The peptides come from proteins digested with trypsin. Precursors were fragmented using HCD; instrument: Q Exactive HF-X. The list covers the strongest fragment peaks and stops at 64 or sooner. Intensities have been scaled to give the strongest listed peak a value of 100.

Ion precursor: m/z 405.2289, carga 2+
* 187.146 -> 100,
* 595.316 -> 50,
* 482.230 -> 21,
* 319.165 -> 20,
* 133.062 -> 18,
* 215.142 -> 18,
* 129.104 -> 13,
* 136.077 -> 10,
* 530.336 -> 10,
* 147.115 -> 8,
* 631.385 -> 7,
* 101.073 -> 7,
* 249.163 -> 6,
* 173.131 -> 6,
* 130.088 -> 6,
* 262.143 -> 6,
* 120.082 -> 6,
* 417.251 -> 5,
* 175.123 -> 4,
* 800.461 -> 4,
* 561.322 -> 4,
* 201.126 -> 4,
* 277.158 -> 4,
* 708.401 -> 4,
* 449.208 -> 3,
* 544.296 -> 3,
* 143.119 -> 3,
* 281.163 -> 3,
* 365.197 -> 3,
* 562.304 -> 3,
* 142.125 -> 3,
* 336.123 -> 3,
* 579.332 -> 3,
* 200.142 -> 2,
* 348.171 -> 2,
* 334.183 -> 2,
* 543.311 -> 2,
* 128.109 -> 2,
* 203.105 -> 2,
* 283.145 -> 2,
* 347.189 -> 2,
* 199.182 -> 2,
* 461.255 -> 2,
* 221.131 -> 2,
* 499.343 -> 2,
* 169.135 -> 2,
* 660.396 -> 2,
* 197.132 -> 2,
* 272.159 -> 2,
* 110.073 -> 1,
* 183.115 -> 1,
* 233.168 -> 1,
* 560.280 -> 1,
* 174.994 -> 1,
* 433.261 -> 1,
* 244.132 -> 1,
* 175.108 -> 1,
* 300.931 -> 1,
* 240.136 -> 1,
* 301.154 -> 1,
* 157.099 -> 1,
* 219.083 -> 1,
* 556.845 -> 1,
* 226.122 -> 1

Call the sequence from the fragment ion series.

With m/z 405.2289 and charge 2+, the precursor has a neutral mass of 808.443 Da.

In the y series, reading runs from the C-terminus and begins at water plus a proton (19.018):
y1 147.115: +128.097 = K
y2 262.143: +115.028 = D
y3 319.165: +57.022 = G
y4 482.230: +163.065 = Y
y5 595.316: +113.086 = L/I
y6 708.401: +113.085 = L/I
Intact peptide (MH+) less the final y ion: 101.05 = T

Record: peptide TILYGDK, matched; mass 808.433 Da, calculated. Telling L from I takes more than these masses.

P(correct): 99%
What each peak is: 129.104: y1-H2O, 130.088: y1-NH3, 136.077: Imm-Y, 147.115: y1, 187.146: a2, 197.132: b2-H2O, 215.142: b2, 244.132: y2-H2O, 249.163: int LY-CO, 262.143: y2, 277.158: int LY, 301.154: y3-H2O, 319.165: y3, 336.123: int YGD, 449.208: int LYGD, 482.230: y4, 595.316: y5, 708.401: y6